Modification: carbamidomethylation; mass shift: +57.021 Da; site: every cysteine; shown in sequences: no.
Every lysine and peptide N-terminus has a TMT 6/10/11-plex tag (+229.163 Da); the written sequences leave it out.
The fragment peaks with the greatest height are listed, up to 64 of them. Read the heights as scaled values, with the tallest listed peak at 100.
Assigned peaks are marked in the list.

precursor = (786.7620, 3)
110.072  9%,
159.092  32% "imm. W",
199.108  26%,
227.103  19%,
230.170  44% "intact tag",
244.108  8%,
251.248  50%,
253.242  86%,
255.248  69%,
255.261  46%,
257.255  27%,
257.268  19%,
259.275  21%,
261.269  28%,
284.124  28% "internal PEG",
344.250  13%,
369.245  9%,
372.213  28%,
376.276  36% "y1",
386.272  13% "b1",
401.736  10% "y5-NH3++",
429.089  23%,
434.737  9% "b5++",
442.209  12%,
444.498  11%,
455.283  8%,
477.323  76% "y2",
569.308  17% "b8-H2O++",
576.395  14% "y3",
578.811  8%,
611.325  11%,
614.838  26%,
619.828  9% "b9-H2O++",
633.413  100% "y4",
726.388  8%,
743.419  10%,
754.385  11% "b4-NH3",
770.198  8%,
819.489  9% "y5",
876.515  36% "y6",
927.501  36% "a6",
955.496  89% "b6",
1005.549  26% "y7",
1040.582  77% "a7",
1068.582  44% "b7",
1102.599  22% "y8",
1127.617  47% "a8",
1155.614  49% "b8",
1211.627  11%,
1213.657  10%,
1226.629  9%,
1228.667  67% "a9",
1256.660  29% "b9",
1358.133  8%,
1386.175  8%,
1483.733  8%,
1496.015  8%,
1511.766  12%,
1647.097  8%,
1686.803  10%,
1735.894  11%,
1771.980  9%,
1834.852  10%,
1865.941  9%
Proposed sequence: RPQCPSLSTPEGWGVTK
Certainty: secure
Calculated monoisotopic mass: 2357.2567 Da
Mass error: +3.1 ppm
Share of listed intensity explained: 57%
Bond coverage: 13 of 16
Precursor neutral mass: 2357.264 Da
Peptide ends: one end was not made by the enzyme

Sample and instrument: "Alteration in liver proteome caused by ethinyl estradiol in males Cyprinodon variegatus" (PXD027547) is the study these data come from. Organism: Cyprinodon variegatus. Recorded for this sample: run type: fraction series; material: liver; sex: male; TMT mix: 5 ethinyl estradiol 100 ng/L pools and 5 solvent control (DMSO) pools; time: 7 days exposure. Digestion: trypsin. Instrument of acquisition: LTQ Orbitrap Elite.